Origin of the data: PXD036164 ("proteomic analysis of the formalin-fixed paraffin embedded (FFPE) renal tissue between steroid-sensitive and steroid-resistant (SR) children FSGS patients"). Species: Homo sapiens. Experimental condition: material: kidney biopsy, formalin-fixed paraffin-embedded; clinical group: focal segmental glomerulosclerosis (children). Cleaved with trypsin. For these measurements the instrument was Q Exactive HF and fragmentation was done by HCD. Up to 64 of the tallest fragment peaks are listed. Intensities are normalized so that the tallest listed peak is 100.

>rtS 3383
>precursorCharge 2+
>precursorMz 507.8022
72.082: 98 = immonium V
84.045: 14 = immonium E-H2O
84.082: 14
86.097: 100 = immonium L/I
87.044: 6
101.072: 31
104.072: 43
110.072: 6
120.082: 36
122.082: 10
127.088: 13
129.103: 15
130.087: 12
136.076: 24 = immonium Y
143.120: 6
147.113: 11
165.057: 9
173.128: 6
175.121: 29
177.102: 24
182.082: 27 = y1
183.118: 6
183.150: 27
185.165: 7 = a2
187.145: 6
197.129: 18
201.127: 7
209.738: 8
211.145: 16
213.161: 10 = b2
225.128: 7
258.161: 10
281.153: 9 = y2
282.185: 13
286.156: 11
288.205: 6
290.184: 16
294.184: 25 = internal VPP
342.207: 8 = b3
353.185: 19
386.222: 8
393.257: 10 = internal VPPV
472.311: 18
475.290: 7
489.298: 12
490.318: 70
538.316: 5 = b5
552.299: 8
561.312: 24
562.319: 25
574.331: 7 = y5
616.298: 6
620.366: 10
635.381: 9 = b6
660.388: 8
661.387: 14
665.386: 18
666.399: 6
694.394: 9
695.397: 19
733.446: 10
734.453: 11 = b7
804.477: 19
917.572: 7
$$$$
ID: VLEVPPVVY [0.85]
Mods: none
Elemental formula: C50H79N9O13
Monoisotopic mass: 1013.5797 Da
Precursor error: +10.0 ppm
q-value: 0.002
Organism: Homo sapiens
Precursor neutral mass: 1013.590 Da
Cleavage: one end was not made by the enzyme
Order not fixed by the main ion series: V1-L2